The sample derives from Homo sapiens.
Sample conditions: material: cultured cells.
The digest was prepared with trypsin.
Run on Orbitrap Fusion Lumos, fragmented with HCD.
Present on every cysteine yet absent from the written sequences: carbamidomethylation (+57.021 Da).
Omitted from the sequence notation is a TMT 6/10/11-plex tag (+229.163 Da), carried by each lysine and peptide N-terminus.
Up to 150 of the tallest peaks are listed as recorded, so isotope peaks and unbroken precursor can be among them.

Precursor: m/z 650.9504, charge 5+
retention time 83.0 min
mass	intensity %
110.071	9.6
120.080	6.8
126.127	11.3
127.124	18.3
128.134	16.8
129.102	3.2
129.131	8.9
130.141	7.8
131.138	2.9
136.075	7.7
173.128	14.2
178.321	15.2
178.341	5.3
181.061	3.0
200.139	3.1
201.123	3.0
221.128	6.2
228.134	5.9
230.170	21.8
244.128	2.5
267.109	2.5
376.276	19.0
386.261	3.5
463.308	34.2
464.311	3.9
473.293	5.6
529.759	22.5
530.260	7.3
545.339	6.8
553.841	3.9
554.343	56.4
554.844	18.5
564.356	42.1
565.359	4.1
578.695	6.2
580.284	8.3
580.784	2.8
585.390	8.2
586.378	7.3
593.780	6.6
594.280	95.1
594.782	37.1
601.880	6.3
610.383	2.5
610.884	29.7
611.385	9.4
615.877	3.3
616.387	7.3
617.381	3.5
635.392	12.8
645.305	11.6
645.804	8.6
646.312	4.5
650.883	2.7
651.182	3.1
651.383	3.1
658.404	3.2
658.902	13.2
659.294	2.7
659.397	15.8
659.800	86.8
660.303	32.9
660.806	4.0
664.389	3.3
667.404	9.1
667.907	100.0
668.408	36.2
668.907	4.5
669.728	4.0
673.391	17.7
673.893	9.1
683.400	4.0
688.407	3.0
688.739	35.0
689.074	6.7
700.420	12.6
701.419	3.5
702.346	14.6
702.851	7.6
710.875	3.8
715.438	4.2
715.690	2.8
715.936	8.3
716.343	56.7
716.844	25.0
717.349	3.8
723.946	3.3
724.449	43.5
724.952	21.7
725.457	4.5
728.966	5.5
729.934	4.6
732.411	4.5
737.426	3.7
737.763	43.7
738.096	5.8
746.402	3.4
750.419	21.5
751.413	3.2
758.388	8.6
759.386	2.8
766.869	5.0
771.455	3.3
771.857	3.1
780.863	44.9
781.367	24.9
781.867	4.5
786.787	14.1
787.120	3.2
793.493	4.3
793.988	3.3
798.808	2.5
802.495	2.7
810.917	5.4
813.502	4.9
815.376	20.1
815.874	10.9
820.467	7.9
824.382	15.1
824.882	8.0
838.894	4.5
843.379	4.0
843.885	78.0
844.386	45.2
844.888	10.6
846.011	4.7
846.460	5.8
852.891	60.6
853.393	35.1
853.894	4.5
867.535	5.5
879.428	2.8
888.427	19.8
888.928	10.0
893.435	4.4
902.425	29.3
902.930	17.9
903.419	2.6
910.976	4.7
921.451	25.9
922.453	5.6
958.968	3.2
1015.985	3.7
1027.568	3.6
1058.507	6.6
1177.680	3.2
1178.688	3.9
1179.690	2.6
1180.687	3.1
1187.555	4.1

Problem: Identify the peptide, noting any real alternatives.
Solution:
1. EGNDLYHEMIESGVINLKDATSK 99%

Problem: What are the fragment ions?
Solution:
- 376.276: y1
- 463.308: y2
- 564.356: y3
- 635.392: y4
- 750.419: y5
- 554.343: y6²⁺
- 610.884: y7²⁺
- 667.907: y8²⁺
- 724.449: y9²⁺
- 802.495: y11²⁺
- 846.011: y12²⁺
- 645.305: b4
- 758.388: b5
- 921.451: b6
- 1058.507: b7
- 529.759: b7²⁺
- 1187.555: b8
- 594.280: b8²⁺
- 659.800: b9²⁺
- 716.343: b10²⁺
- 780.863: b11²⁺
- 824.382: b12²⁺
- 852.891: b13²⁺
- 902.425: b14²⁺
- 958.968: b15²⁺
- 1015.985: b16²⁺
- 617.381: y4-H2O
- 732.411: y5-H2O
- 545.339: y6-H2O²⁺
- 601.880: y7-H2O²⁺
- 658.902: y8-H2O²⁺
- 659.397: y8-NH3²⁺
- 715.438: y9-H2O²⁺
- 715.936: y9-NH3²⁺
- 793.493: y11-H2O²⁺
- 771.857: b11-H2O²⁺
- 815.376: b12-H2O²⁺
- 843.885: b13-H2O²⁺
- 200.139: internal IN-CO
- 228.134: internal IN
- 244.128: internal SGV
- 267.109: internal HE
- 473.293: internal KD
- 585.390: internal NLK
- 586.378: internal LKD
- 700.420: internal NLKD
- 110.071: imm(H)
- 136.075: imm(Y)
- 230.170: intact tag
- 126.127: tag reporter
- 127.124: tag reporter
- 128.134: tag reporter
- 129.131: tag reporter
- 130.141: tag reporter
- 131.138: tag reporter
- 464.311: y2+i
- 530.260: b7²⁺+i
- 554.844: y6²⁺+i
- 565.359: y3+i
- 594.782: b8²⁺+i
- 611.385: y7²⁺+i
- 646.312: b4+i
- 660.303: b9²⁺+i
- 660.806: b9²⁺+2i
- 668.408: y8²⁺+i
- 668.907: y8²⁺+2i
- 701.419: internal NLKD+i
- 716.844: b10²⁺+i
- 717.349: b10²⁺+2i
- 724.952: y9²⁺+i
- 725.457: y9²⁺+2i
- 759.386: b5+i
- 781.367: b11²⁺+i
- 781.867: b11²⁺+2i
- 793.988: y11-H2O²⁺+i
- 815.874: b12-H2O²⁺+i
- 824.882: b12²⁺+i
- 844.386: b13-H2O²⁺+i
- 844.888: b13-H2O²⁺+2i
- 853.393: b13²⁺+i
- 853.894: b13²⁺+2i
- 902.930: b14²⁺+i
- 922.453: b6+i

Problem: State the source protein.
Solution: ATP synthase F(1) complex subunit beta, mitochondrial (ATP5F1B, P06576), residues 242 to 264.